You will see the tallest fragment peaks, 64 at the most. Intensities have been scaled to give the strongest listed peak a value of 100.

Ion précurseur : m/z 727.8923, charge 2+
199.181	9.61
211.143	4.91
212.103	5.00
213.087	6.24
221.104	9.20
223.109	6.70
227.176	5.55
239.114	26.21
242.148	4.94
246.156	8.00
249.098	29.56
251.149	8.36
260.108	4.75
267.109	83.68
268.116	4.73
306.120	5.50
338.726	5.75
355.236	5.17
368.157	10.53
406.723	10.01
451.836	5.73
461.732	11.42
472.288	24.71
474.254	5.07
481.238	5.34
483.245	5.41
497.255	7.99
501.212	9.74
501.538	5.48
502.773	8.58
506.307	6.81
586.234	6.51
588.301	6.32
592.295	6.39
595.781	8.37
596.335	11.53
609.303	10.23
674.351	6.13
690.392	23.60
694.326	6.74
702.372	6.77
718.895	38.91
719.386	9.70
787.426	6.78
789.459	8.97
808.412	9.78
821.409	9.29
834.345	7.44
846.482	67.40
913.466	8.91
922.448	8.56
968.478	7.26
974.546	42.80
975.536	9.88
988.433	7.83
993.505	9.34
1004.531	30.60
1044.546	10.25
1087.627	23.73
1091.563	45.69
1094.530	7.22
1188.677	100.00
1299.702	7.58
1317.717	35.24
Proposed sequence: HQ(deam)TLQGVAFPISR [99%]
Formula: C65H103N19O19; Monoisotopic mass: 1453.7678 Da; Source protein: Twinfilin-1 (TWF1, Q12792); Protein positions: 172-184; Protein's organism: Homo sapiens
Annotated peaks: 1188.677 = y11, 267.109 = b2, 846.482 = y8, 974.546 = y9, 718.895 = prec-H2O++, 1317.717 = y12, 249.098 = b2-H2O, 239.114 = a2, 472.288 = y4, 1087.627 = y10, 690.392 = y6, 368.157 = b3, 609.303 = b5, 719.386 = prec-NH3++, 789.459 = y7, 1299.702 = y12-H2O, 483.245 = b9-H2O++, 481.238 = b4, 242.148 = internal LQ, 211.143 = internal PI

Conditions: Sample: Homo sapiens. Proteins were subjected to digestion with trypsin. Fragmentation type: HCD.